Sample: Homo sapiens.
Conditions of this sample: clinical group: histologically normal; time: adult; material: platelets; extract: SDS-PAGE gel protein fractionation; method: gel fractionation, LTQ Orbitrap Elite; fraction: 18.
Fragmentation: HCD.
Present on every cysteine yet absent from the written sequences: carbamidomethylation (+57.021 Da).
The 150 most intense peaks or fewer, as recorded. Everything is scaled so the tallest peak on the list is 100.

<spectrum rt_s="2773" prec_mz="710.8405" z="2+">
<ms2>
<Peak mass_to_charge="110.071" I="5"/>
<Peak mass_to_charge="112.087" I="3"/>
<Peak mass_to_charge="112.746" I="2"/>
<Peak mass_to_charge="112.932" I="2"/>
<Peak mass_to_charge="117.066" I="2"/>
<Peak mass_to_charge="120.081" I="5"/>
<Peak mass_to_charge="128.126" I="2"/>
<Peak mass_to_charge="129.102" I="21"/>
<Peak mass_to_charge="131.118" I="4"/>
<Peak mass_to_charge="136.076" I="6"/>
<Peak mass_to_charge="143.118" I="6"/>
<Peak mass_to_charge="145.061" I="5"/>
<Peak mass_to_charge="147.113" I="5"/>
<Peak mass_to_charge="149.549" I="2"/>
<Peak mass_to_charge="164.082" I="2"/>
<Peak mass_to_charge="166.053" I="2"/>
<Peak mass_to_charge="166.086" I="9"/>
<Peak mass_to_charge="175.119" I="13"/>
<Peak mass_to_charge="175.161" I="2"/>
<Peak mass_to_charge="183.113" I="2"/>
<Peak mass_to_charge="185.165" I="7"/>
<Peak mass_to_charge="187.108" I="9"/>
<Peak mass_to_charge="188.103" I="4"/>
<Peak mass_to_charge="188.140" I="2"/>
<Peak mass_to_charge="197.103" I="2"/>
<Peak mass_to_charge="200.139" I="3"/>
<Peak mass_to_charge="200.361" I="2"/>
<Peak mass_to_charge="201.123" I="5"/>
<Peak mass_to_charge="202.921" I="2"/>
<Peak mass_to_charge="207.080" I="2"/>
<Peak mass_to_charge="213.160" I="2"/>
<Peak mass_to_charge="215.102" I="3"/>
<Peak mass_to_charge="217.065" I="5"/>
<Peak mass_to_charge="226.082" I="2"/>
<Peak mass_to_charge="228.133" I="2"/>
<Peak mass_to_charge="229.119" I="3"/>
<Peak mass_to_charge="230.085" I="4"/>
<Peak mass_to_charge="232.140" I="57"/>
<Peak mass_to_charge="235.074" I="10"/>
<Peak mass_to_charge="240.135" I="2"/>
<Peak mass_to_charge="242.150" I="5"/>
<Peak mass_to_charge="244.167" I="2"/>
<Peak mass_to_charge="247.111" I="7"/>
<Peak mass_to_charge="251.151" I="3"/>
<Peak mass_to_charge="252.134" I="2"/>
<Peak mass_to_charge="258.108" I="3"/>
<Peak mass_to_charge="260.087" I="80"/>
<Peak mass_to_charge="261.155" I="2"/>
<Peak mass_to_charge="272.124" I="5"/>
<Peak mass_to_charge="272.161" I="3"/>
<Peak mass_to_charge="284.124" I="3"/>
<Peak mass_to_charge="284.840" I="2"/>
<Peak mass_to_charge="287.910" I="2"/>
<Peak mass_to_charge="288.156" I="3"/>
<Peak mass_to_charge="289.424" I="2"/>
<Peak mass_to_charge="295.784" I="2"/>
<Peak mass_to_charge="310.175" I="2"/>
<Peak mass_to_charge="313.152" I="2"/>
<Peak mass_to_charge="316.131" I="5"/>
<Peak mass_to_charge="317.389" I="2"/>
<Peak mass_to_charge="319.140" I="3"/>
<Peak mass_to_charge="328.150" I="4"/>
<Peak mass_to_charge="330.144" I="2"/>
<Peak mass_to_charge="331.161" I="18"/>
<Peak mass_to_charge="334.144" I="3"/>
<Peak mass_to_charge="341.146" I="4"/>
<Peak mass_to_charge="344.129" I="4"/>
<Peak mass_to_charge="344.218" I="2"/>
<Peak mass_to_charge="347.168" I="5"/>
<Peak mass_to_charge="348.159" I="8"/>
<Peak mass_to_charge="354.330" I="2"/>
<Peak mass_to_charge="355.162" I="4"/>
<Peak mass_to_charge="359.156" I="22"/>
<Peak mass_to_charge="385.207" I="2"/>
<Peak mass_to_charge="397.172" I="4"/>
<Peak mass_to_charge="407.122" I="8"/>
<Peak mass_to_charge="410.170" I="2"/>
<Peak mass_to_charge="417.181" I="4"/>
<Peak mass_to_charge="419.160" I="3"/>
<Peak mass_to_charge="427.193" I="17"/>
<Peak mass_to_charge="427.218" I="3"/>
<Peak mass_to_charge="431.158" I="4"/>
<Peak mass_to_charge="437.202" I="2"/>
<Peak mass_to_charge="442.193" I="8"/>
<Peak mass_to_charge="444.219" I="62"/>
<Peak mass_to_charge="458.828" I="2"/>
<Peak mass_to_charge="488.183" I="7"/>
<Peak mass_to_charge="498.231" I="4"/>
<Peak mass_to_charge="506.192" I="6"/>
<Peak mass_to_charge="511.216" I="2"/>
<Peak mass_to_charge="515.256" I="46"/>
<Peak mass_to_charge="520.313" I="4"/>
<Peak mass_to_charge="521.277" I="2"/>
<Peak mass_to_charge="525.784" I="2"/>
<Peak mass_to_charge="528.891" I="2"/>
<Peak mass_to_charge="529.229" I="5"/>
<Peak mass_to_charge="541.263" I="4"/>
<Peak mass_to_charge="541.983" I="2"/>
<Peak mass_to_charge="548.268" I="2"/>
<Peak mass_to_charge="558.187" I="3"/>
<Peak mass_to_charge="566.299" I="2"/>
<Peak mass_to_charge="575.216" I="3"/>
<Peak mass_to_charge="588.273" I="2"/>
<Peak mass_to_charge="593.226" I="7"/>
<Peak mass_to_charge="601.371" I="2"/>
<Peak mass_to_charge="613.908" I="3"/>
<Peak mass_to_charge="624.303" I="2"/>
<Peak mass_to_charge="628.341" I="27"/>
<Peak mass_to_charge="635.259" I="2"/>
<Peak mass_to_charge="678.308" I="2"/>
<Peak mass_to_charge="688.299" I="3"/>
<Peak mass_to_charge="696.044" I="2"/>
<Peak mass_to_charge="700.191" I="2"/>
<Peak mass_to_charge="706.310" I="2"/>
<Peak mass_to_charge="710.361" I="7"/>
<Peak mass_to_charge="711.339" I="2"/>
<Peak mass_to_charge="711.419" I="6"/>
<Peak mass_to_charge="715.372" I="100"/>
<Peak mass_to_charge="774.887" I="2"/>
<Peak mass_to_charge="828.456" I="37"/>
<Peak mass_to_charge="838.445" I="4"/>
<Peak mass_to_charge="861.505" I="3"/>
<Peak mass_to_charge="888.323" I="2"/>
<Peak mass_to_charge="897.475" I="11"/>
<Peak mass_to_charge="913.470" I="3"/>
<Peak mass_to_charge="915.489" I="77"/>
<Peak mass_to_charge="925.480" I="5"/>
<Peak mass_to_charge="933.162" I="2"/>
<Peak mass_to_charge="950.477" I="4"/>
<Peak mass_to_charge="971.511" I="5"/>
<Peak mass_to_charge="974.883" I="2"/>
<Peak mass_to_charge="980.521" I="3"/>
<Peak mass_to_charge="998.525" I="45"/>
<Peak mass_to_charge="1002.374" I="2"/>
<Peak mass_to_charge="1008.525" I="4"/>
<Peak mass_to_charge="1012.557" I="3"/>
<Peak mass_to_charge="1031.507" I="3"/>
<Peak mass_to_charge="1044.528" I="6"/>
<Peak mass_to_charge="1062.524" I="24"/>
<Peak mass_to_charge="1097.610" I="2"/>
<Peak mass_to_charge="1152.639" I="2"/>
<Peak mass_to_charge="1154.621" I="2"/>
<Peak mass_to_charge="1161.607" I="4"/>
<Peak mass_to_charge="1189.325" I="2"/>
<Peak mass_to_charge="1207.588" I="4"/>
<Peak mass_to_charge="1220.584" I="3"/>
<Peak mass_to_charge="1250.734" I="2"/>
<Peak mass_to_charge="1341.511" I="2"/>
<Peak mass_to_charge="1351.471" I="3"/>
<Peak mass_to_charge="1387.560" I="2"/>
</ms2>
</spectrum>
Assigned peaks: 112.087 is immonium R-NH3, 117.066 is a2, 145.061 is b2, 175.119 is y1, 183.113 is SL-H2O internal, 187.108 is DV-CO internal, 201.123 is SL internal, 207.080 is M(+15.99)S-CO internal, 215.102 is DV internal, 217.065 is M(+15.99)S-H2O internal, 232.140 is y2, 235.074 is M(+15.99)S internal, 247.111 is VM(+15.99) internal, 260.087 is b3, 272.124 is GDV internal, 272.161 is SLA internal, 284.124 is APD internal, 288.156 is SLS internal, 316.131 is VM(+15.99)S-H2O internal, 330.144 is y3-NH3, 331.161 is a4, 334.144 is VM(+15.99)S internal, 341.146 is b4-H2O, 347.168 is y3, 348.159 is M(+15.99)SL internal, 359.156 is b4, 419.160 is GDVM(+15.99) internal, 427.193 is y4-NH3, 442.193 is b5-CH4SO, 444.219 is y4, 488.183 is b5-H2O, 498.231 is y5-NH3, 506.192 is b5, 515.256 is y5, 575.216 is b6-H2O, 593.226 is b6, 628.341 is y6, 678.308 is a7, 688.299 is b7-H2O, 706.310 is b7, 715.372 is y7, 828.456 is y8, 897.475 is y9-H2O, 915.489 is y9, 998.525 is y10-CH4SO, 1062.524 is y10
Match: SGDVM(+15.99)SLSLAPDGR, 99%
Modified residues: oxidation on M5
Error: +0.0 ppm
Bonds covered: 12 of 13
Species: Homo sapiens